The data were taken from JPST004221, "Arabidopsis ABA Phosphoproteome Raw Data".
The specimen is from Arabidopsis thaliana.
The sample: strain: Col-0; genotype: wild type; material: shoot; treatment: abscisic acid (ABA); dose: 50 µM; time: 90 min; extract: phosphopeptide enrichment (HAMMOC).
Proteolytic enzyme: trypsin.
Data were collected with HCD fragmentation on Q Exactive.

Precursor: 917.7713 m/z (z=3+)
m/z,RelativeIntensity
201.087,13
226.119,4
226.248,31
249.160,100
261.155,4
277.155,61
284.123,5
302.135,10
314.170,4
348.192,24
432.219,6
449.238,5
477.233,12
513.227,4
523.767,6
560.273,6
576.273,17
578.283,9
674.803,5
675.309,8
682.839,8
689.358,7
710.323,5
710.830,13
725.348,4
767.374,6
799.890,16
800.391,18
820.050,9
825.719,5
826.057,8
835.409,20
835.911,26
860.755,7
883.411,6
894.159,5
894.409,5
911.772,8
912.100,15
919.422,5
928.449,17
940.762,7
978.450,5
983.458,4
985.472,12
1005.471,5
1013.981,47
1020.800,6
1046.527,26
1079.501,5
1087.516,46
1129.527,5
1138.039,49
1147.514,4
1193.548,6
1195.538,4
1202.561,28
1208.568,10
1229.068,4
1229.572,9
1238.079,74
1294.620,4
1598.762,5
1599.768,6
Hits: {"YLAETFGNWASFRPQYMIGSGNNK": "confident, 99%"}
Elemental formula: C125H179N33O36S
Explained intensity: 81%
Observed mass: 2750.292 Da
Annotated peaks: 249.160 = a2 | 1238.079 = y22++ | 277.155 = b2 | 1138.039 = y20++ | 1013.981 = y18++ | 1087.516 = y19++ | 1202.561 = y21++ | 835.911 = y15++ iso1 | 348.192 = b3 | 835.409 = y15++ | 800.391 = y14++ iso1 | 576.273 = y6 | 928.449 = y16++ | 799.890 = y14++ | 912.100 = precursor-NH3+++ | 201.087 = AE internal | 477.233 = b4 | 985.472 = y17++ | 1208.568 = y11 | 302.135 = AET internal | 578.283 = b5 | 1229.572 = y22-NH3++ | 682.839 = y12++ | 826.057 = y22+++ iso1 | 911.772 = precursor-H2O+++ | 689.358 = y7 | 432.219 = y4 | 1599.768 = y14 iso1 | 560.273 = b5-H2O | 1193.548 = y21-H2O++ | 449.238 = a4 | 284.123 = AET-H2O internal | 1005.471 = y18-NH3++ | 1129.527 = y20-NH3++ | 825.719 = y22+++ | 1598.762 = y14 | 261.155 = y2 | 983.458 = y9 | 1229.068 = y22-H2O++ | 314.170 = LAE internal | 725.348 = b6 | 1294.620 = y23++ | 226.119 = PQ internal